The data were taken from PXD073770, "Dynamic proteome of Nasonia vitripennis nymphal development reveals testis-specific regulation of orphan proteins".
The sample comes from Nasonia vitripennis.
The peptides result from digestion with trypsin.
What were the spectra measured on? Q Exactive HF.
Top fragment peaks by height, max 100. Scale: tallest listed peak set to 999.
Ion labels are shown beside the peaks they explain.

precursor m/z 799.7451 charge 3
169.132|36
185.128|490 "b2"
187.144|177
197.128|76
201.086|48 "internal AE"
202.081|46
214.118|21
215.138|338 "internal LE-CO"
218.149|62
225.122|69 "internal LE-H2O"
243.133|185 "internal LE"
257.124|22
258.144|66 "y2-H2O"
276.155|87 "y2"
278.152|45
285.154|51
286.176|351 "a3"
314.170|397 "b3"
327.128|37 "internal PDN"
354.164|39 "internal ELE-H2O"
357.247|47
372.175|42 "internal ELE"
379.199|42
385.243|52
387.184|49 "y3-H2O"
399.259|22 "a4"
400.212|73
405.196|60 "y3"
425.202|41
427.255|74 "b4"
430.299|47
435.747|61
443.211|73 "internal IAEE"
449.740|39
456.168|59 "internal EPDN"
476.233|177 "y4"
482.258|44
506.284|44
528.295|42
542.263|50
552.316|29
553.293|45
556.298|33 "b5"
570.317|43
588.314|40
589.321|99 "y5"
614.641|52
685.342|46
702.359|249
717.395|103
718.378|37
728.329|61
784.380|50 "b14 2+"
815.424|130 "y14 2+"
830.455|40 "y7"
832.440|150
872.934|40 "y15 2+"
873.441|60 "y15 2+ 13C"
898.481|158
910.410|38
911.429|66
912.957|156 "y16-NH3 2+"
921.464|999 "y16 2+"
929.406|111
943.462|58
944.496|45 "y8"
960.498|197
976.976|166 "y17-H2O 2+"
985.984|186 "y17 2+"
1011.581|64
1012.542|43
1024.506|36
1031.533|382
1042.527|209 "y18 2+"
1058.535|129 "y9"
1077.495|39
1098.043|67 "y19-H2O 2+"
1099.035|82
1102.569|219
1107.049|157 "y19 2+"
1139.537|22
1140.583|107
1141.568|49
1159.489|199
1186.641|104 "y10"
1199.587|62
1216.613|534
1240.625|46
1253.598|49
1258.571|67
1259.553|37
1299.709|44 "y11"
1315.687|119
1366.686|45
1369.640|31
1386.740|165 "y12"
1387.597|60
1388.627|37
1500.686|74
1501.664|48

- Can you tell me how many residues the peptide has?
  Peptide length = 21 residues.

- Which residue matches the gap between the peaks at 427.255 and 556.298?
  With a residue mass of 129.043, glutamate (E) matches the gap of 129.043.

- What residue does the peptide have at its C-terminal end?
  Lysine, symbol K.

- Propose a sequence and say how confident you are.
  ALELEPDNESLKNNLQIAEEK
Confidence: secure

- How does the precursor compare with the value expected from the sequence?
  We calculate m/z 799.7430, so the error is +2.7 ppm.

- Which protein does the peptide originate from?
  SGTA homodimerisation domain-containing protein (A0A7M7R4I9), residues 173 to 193.

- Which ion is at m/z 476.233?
  mz=476.233; ion=y4; description=the last 4 residues (AEEK), charge 1+

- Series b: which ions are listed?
  b2, b3, b4, b5 and b14.